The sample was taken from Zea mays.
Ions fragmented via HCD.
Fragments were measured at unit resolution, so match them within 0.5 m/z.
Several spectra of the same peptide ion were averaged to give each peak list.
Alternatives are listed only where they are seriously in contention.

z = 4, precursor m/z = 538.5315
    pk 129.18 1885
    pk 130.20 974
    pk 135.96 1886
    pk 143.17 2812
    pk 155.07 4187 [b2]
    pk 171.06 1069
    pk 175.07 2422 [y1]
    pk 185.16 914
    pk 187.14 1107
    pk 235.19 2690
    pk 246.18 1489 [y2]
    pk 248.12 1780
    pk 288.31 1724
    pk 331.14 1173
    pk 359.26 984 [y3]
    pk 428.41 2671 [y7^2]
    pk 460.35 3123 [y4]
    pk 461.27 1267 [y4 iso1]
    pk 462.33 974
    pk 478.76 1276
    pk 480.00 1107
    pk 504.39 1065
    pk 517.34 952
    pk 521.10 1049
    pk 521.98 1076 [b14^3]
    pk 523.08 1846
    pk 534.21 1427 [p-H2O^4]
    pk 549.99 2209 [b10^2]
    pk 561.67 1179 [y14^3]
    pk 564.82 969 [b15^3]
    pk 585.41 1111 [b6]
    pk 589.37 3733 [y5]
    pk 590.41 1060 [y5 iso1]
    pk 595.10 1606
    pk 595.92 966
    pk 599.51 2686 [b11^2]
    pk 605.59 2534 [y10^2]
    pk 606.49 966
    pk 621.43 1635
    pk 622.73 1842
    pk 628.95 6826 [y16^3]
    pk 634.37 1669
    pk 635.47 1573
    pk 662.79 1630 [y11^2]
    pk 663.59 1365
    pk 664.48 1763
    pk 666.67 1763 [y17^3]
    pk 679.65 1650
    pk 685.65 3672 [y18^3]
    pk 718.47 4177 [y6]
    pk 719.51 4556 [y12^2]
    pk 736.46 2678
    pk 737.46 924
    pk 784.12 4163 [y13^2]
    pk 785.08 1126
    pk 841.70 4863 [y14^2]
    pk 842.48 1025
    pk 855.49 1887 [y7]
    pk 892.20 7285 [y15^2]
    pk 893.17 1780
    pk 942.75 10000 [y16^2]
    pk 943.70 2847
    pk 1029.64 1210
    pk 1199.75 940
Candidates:
  PGITTDEIDRVVHEETIAR (99%)
Chemical formula: C91H151N27O33; Calculated mass: 2150.0968 Da; Bonds covered: 18 of 18; Order not fixed by the main ion series: none